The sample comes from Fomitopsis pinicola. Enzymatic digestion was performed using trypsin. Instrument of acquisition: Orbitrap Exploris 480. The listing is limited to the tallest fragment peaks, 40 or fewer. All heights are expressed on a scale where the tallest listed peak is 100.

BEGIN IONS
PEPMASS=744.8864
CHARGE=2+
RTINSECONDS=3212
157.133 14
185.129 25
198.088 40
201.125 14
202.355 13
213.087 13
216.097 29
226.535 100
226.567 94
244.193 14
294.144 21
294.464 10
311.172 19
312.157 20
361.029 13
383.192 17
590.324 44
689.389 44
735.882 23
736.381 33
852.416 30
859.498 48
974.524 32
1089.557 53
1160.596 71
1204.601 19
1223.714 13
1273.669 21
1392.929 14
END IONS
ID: QSIADDGLVSQSLR
Confidence: near certain, 99%
Elemental formula: C61H105N19O24 | Share of listed intensity explained: 61% | Backbone bonds with an ion: 7 of 13 | Protein match: Importin N-terminal domain-containing protein (FOMPIDRAFT_1025652, S8DQW8) | Protein positions: 306-319
Fragment matches: 1160.596 (y11), 1089.557 (y10), 859.498 (y8), 590.324 (y5), 689.389 (y6), 198.088 (b2-H2O), 736.381 (precursor-NH3^2+), 974.524 (y9), 216.097 (b2), 185.129 (int IA), 735.882 (precursor-H2O^2+), 1273.669 (y12), 312.157 (b3-NH3), 311.172 (b3-H2O), 383.192 (b4-NH3), 201.125 (int SI), 157.133 (int IA-CO)